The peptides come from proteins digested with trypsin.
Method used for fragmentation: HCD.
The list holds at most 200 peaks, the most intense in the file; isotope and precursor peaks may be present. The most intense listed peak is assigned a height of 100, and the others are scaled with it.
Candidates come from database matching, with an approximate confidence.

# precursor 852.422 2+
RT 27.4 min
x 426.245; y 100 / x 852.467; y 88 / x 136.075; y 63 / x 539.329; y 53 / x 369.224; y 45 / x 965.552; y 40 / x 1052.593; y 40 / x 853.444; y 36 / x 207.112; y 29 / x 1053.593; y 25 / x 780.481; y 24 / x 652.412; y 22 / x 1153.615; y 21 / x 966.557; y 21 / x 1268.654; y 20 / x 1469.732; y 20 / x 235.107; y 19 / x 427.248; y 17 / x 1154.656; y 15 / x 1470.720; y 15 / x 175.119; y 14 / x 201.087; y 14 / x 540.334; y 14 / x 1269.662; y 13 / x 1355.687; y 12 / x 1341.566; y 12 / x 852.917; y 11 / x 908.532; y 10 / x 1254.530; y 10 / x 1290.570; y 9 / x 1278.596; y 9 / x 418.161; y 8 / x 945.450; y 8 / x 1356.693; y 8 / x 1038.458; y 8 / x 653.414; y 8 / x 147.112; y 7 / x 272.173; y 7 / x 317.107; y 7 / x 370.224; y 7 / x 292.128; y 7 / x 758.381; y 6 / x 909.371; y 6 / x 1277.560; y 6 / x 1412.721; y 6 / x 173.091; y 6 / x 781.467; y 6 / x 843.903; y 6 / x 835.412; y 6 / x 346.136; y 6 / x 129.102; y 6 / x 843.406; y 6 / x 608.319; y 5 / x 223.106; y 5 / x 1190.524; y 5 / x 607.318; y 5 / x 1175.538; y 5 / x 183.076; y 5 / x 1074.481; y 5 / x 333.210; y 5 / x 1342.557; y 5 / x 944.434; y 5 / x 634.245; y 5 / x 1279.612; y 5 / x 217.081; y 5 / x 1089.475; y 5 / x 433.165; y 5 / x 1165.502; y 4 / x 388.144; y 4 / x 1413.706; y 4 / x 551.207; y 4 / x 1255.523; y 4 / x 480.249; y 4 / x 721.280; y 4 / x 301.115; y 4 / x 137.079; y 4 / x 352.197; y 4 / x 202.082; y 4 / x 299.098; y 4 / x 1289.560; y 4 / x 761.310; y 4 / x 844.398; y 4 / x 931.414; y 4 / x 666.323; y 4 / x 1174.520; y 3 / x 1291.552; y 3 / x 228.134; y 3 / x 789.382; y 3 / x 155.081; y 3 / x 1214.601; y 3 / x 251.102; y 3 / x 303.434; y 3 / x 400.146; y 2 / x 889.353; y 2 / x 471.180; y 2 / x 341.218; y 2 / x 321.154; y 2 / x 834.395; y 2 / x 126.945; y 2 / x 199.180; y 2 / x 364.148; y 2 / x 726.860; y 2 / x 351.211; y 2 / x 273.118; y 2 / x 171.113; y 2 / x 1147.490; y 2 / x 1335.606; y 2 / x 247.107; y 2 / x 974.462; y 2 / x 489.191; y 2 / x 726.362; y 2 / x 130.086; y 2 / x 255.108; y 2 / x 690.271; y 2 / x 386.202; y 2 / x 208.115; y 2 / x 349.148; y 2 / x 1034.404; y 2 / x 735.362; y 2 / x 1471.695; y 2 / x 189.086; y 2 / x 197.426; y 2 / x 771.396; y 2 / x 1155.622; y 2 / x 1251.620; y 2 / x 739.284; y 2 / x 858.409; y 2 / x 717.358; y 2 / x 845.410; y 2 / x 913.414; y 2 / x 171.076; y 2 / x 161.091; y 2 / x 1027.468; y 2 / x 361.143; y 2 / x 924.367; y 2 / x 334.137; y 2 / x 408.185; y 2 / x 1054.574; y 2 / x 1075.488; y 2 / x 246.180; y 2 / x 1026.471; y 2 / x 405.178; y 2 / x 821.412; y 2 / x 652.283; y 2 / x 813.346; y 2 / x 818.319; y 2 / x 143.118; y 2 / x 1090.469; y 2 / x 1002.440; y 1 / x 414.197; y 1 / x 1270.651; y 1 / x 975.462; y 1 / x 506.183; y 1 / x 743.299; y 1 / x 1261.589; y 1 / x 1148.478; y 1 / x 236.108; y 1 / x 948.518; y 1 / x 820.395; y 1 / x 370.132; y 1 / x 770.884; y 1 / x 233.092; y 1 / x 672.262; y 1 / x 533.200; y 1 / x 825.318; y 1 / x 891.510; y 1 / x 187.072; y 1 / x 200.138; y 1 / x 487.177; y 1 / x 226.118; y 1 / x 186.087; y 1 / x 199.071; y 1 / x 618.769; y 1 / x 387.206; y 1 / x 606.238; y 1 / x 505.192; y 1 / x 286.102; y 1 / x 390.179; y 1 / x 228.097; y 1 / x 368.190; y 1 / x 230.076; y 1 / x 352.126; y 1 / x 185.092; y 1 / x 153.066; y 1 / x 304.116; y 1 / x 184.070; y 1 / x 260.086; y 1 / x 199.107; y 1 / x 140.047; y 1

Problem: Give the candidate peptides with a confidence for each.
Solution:
1. YAGGSDTSGQQILGPPR	99%

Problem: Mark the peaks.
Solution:
175.119: y1
272.173: y2
369.224: y3
426.245: y4
539.329: y5
652.412: y6
780.481: y7
908.532: y8
965.552: y9
1052.593: y10
1153.615: y11
1268.654: y12
1355.687: y13
1412.721: y14
1469.732: y15
735.362: y15(2+)
770.884: y16(2+)
235.107: b2
292.128: b3
349.148: b4
551.207: b6
739.284: b8
924.367: b10
1165.502: b12
1278.596: b13
1335.606: b14
351.211: y3-18
352.197: y3-17
891.510: y8-17
948.518: y9-17
1251.620: y12-17
726.362: y15-18(2+)
726.860: y15-17(2+)
533.200: b6-18
634.245: b7-18
721.280: b8-18
1034.404: b11-18
1147.490: b12-18
1148.478: b12-17
207.112: a2
321.154: a4
843.406: prec-18(2+)
143.118: internal-LG-28
155.081: internal-GP
161.091: internal-TS-28
171.076: internal-TS-18
171.113: internal-LG
184.070: internal-GGS-18
186.087: internal-GQ
189.086: internal-TS
199.071: internal-DT-18
202.082: internal-GGS
217.081: internal-DT
255.108: internal-SGQ-18
260.086: internal-GSD
273.118: internal-SGQ
286.102: internal-SDT-18
304.116: internal-SDT
317.107: internal-GGSD
136.075: imm(Y)
137.079: imm(Y) 13C
208.115: a2 13C
236.108: b2 13C
370.224: y3 13C
427.248: y4 13C
540.334: y5 13C
653.414: y6 13C
843.903: prec-18(2+) 13C
844.398: prec-18(2+) 13C2
966.557: y9 13C
1053.593: y10 13C
1269.662: y12 13C
1356.693: y13 13C

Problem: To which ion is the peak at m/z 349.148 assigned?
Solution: m/z 349.148: b4, the first 4 residues (YAGG), charge 1+.